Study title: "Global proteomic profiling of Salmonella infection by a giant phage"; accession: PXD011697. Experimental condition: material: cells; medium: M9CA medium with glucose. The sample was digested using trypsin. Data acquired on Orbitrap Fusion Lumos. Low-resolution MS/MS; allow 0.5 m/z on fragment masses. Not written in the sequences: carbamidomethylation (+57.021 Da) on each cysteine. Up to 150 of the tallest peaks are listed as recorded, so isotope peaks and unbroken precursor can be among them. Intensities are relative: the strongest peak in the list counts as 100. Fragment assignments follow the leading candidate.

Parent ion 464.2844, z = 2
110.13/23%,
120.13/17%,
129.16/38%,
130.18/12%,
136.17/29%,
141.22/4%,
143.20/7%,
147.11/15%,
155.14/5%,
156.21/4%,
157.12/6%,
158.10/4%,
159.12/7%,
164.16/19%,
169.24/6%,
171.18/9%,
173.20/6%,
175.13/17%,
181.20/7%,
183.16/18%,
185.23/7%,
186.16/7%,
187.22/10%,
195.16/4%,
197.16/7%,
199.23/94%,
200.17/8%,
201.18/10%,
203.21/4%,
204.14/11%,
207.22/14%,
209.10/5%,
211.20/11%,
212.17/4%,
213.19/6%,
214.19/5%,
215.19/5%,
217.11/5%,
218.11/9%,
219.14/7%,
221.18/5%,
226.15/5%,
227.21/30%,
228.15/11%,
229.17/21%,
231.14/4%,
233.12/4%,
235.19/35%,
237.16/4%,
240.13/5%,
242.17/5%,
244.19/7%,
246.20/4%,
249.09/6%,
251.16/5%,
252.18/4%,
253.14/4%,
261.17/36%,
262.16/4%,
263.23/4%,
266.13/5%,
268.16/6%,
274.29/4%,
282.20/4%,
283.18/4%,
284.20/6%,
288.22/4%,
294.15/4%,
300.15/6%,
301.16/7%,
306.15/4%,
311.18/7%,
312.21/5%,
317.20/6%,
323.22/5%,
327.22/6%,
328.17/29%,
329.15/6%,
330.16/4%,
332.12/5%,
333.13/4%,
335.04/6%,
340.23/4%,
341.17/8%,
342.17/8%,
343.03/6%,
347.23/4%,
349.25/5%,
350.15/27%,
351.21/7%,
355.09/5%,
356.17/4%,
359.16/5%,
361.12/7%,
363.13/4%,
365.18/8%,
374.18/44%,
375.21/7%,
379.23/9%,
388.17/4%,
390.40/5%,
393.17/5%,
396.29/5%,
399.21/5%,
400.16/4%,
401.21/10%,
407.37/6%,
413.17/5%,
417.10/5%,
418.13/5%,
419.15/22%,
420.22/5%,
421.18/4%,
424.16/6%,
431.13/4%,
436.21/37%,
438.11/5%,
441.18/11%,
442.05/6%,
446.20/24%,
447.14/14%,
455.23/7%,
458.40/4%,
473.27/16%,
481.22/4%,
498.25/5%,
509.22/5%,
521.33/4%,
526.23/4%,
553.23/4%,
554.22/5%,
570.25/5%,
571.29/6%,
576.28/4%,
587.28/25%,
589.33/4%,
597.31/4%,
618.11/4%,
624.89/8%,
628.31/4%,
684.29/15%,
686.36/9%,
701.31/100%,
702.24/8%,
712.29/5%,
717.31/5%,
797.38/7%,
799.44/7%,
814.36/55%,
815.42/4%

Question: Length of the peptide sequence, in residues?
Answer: The peptide is 9 residues long.

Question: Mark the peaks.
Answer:
- y1+, 147.11
- y2+, 204.14
- y3+, 261.17
- y4+, 374.18
- y5+, 473.27
- y6+, 587.28
- y7+, 701.31
- y8+, 814.36
- b2+, 227.21
- b3+, 341.17
- y7-NH3+, 684.29
- b2-H2O+, 209.10
- a2+, 199.23
- y4+ isotope, 375.21
- y7+ isotope, 702.24
- y8+ isotope, 815.42

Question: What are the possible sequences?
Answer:
- ILNNVLGGK, almost certain, 99%

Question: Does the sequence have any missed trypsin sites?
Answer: No.